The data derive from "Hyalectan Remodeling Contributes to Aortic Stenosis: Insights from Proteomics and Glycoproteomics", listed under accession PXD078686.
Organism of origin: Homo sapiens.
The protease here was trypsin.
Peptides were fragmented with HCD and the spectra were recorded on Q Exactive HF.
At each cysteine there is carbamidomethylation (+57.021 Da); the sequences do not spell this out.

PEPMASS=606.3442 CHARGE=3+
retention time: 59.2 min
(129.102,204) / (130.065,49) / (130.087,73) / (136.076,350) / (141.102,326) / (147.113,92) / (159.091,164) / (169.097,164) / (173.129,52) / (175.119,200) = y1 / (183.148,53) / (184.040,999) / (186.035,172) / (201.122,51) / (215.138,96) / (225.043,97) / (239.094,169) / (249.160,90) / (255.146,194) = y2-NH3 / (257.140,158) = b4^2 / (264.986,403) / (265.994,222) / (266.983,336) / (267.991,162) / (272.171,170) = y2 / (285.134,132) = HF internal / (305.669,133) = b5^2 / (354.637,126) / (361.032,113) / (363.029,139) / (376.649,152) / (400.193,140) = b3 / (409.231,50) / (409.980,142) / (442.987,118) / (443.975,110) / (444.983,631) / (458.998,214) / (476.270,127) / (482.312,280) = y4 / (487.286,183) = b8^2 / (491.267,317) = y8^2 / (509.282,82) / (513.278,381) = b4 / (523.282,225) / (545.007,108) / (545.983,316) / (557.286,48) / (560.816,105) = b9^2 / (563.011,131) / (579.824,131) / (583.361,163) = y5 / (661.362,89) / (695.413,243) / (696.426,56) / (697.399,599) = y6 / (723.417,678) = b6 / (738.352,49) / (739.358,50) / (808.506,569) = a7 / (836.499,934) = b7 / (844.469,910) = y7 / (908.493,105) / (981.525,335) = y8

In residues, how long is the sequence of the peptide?
Residues: 15.

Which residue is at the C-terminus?
Arginine (R)

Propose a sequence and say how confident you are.
1. RNEIPLIHFNTPIPR (secure)

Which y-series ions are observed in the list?
y1, y2, y4, y5, y6, y7 and y8.

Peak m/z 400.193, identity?
It is b3 at m/z 400.193: the first 3 residues (RNE), charge 1+.

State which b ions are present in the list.
b3, b4, b5, b6, b7, b8 and b9.